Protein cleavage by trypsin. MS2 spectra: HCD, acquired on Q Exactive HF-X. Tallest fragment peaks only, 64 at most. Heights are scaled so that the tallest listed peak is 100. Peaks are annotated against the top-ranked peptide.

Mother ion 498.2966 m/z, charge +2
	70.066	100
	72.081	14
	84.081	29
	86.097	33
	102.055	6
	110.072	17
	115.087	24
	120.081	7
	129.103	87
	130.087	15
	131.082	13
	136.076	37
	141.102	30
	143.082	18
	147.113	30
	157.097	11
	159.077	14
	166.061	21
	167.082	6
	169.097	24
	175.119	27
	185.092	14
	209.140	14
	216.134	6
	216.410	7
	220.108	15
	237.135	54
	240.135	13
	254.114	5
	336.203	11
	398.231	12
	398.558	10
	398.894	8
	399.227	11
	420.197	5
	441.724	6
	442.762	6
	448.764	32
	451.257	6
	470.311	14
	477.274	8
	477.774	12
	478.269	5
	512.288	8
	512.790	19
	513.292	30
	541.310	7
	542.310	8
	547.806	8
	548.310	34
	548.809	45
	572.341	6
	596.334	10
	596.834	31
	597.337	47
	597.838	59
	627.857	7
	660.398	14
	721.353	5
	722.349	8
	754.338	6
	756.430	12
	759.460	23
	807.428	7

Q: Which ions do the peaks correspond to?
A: {"y1": 147.113, "y6": 660.398, "y7": 759.460, "y8^2": 448.764, "b2": 237.135, "b3": 336.203, "y1-H2O": 129.103, "y1-NH3": 130.087, "a2": 209.140, "internal VVEA": 399.227, "Imm-V": 72.081, "Imm-K-NH3": 84.081, "Imm-L/I": 86.097, "Imm-E": 102.055, "Imm-H": 110.072}

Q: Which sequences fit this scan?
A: VHVVEATLK - 0.99

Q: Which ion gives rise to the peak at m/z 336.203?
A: m/z: 336.203 | Ion: b3 | Description: the first 3 residues (VHV), charge 1+